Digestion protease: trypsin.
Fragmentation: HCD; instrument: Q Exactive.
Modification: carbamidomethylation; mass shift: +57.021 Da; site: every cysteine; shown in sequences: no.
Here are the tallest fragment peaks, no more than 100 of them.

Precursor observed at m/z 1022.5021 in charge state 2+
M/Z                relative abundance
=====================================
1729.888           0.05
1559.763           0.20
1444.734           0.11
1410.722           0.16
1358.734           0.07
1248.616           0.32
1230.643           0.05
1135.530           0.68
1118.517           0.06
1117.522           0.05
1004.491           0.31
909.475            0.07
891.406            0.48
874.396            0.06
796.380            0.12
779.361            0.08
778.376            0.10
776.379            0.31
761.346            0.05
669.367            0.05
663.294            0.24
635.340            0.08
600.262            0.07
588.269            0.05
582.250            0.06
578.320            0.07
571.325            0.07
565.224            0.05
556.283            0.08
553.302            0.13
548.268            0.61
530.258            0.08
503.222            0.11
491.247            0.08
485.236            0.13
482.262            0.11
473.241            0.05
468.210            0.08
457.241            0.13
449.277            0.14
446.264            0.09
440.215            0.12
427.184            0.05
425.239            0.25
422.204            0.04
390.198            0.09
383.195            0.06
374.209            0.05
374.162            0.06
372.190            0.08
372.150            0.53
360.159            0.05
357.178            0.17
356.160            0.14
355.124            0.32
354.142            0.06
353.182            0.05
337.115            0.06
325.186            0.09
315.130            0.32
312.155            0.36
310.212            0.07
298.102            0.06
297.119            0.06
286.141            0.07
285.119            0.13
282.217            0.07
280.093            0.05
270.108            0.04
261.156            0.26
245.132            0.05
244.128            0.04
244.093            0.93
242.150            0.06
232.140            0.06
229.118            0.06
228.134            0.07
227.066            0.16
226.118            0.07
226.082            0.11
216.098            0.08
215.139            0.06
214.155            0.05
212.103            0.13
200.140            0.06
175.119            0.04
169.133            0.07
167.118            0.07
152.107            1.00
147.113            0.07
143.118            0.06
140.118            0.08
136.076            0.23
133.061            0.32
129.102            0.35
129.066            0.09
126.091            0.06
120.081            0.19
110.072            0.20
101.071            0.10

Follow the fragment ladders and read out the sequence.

Neutral mass 2042.990 Da (precursor m/z 1022.5021, 2+).

The y series is read from the C-terminus and starts from water plus a proton (19.018):
y1 147.113: +128.095 = K
y2 261.156: +114.043 = N
y3 390.198: +129.042 = E
y4 491.247: +101.049 = T
y5 548.268: +57.021 = G
y6 663.294: +115.026 = D
y7 776.379: +113.085 = L/I
y8 891.406: +115.027 = D
y9 1004.491: +113.085 = L/I
y10 1135.530: +131.039 = M
y11 1248.616: +113.086 = L/I
y(n) 1444.734: +196.118 = maybe P + V; order not shown
y(n) 1559.763: +115.029 = D
Remainder from the last y ion to MH+: 484.23 = a gap (residues unknown)

Series: b; read from: N-terminus; start: a proton (1.007):
b2 244.093: +243.086 = maybe D + Q, or E + N, or G + W; order not shown
b3 315.130: +71.037 = A
b4 372.150: +57.020 = G
b5 485.236: +113.086 = L/I
b6 600.262: +115.026 = D
b(n) 796.380: +196.118 = maybe P + V; order not shown
b(n) 909.475: +113.095 = L/I

So far the sequence reads [gap 243.086]AGLD[gap 196.118]LMLDLDGTENK, with masses in place of the unread parts. Any L could be I.

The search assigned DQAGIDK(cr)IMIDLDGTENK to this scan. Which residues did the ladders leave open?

Gap 243.086 -> DQ (243.086)
Gap 196.118 -> K(cr) (196.121)
The whole peptide comes to 2042.983 Da, against 2042.990 measured.

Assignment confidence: 99%
Peak identities: 147.113 = y1; 261.156 = y2; 390.198 = y3; 491.247 = y4; 548.268 = y5; 663.294 = y6; 776.379 = y7; 891.406 = y8; 1004.491 = y9; 1135.530 = y10; 1248.616 = y11; 1444.734 = y12; 1559.763 = y13; 244.093 = b2; 315.130 = b3; 372.150 = b4; 485.236 = b5; 600.262 = b6; 796.380 = b7; 909.475 = b8; 129.102 = y1-H2O; 244.128 = y2-NH3; 372.190 = y3-H2O; 530.258 = y5-H2O; 1117.522 = y10-H2O; 226.082 = b2-H2O; 227.066 = b2-NH3; 297.119 = b3-H2O; 298.102 = b3-NH3; 354.142 = b4-H2O; 355.124 = b4-NH3; 468.210 = b5-NH3; 582.250 = b6-H2O; 778.376 = b7-H2O; 779.361 = b7-NH3; 216.098 = a2; 457.241 = a5; 129.066 = int AG; 229.118 = int ID; 242.150 = int AGI; 245.132 = int IM; 282.217 = int K(cr)I-CO; 286.141 = int GID; 310.212 = int K(cr)I; 312.155 = int DK(cr); 357.178 = int AGID; 360.159 = int MID; 425.239 = int IDK(cr); 473.241 = int IMID; 482.262 = int GIDK(cr); 556.283 = int DK(cr)IM; 101.071 = Imm-Q; 1118.517 = y10-H2O M+1